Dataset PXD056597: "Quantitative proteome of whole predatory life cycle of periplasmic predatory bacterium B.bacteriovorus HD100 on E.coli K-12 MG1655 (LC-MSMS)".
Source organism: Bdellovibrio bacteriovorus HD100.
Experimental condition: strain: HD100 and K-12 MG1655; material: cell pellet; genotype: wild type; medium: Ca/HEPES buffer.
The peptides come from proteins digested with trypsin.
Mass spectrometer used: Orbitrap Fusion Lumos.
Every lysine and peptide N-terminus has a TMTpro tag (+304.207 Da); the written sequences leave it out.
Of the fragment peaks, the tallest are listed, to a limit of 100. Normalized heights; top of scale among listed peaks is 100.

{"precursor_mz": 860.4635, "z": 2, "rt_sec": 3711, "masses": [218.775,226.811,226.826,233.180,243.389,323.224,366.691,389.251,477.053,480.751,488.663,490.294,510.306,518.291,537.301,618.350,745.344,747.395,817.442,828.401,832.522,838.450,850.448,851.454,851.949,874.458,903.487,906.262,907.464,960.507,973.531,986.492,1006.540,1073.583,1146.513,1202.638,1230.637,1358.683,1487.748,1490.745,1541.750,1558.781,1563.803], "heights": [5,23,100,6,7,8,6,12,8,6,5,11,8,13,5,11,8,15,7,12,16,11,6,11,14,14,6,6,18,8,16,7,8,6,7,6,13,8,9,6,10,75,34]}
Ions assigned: y(3) +LTR = 389.251; y(4) +E = 518.291; y(7) +GLE = 817.442; y(8) +G = 874.458; y(9) +V = 973.531; y(12) +GAE = 1230.637; y(13) +Q = 1358.683; b(2) +GQ = 490.294; b(4) +GA = 618.350; b(5) +E = 747.395; b(7) +VG = 903.487; b(8) +G = 960.507; b(9) +L = 1073.583; b(10) +E = 1202.638; precursor-H2O²⁺ = 851.454; precursor-NH3²⁺ = 851.949
Best hit: GQGAEVGGLEELTR (prob. 99%)
Calculated monoisotopic mass: 1718.9124 Da; Precursor error: +0.0 ppm; Intensity explained: 29%; Backbone bonds with an ion: 10 of 13; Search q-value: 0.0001; Protein match: FMN oxidoreductase (Bd2664, Q6MJV4); Protein positions: 297-310; Precursor neutral mass: 1718.912 Da; Residues whose order the peaks leave open: G3-A4, L12-R14